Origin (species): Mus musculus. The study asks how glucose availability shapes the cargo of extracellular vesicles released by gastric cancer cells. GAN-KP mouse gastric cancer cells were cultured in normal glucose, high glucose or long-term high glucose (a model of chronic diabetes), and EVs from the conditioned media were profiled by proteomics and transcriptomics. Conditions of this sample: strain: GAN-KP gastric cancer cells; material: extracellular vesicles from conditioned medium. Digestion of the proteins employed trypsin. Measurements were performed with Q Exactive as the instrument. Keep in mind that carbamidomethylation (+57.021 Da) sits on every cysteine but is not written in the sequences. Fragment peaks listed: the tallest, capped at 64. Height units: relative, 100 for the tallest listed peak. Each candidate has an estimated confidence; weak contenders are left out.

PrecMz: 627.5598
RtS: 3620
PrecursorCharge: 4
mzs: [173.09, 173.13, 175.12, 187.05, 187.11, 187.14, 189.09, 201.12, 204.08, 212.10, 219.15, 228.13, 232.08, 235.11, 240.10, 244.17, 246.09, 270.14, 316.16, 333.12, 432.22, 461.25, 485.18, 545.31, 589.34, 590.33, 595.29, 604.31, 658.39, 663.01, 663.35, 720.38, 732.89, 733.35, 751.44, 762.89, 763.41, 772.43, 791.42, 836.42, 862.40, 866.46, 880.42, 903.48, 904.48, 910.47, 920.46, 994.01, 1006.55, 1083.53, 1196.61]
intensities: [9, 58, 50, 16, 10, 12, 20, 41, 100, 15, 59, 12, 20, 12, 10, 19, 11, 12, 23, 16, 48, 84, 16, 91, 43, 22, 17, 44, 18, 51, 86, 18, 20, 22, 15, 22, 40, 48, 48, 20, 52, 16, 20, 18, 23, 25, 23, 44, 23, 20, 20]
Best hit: CATSTPAFFAEKLYEAMKGAGTR
Confidence in the match: almost certain, 99%
Could also be: none in contention
Modified residues: only the fixed ones | Molecular formula: C110H171N29O34S2 | Theoretical neutral mass: 2506.1985 Da | Precursor mass error: +4.6 ppm | Share of listed intensity explained: 39% | Backbone bonds with an ion: 13 of 22 | Protein match: Annexin A1 (Anxa1, P10107) | Organism: Mus musculus | Neutral mass: 2506.210 Da
Peak annotations:
- 204.08: a2
- 461.25: y5
- 663.01: y18^3
- 175.12: y1
- 791.42: y8
- 994.01: y18^2
- 589.34: y6
- 316.16: y3-17
- 920.46: y9
- 762.89: y14^2
- 1083.53: y10
- 1196.61: y11
- 232.08: b2
- 836.42: y15^2
- 720.38: y7
- 333.12: b3
- 270.14: internal-TPA